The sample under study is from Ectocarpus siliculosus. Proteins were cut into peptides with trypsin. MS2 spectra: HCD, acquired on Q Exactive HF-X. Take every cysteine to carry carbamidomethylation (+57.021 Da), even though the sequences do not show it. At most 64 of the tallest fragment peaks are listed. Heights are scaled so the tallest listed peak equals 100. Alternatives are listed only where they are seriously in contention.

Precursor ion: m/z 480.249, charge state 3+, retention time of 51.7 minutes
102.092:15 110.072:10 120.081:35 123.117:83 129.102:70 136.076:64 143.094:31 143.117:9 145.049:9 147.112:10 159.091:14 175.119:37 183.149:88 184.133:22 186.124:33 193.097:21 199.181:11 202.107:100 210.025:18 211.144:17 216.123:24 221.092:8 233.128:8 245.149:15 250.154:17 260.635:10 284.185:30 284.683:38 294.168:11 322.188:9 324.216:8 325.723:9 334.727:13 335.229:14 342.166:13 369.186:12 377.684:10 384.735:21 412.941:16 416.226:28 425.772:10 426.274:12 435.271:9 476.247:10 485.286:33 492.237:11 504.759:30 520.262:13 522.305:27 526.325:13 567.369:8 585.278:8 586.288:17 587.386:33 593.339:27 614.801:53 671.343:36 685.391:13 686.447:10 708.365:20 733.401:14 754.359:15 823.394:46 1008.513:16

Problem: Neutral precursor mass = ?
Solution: Applying (m/z − 1.00728) × 3 yields 1437.725 Da.

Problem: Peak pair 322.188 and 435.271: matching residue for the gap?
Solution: The spacing of 113.083 matches leucine or isoleucine (L/I), whose residue mass is 113.084.

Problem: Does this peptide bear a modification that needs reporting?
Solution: No modification to report.

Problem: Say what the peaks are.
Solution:
| m/z | ion |
|---|---|
| 175.119 | y1 +R |
| 322.188 | y2 +F |
| 435.271 | y3 +L |
| 522.305 | y4 +S |
| 593.339 | y5 +A |
| 708.365 | y6 +D |
| 823.394 | y7 +D |
| 476.247 | y8 2+ +K |
| 1008.513 | y9 +G |
| 504.759 | y9 2+ |
| 586.288 | y10 2+ +Y |
| 614.801 | y11 2+ +G |
| 671.343 | y12 2+ +L |
| 211.144 | b2 +PL |
| 250.154 | b3-H2O |
| 183.149 | a2 |
| 120.081 | Imm-F |
| 136.076 | Imm-Y |

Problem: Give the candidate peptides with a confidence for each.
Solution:
1. PLGYGKDDASLFR, almost certain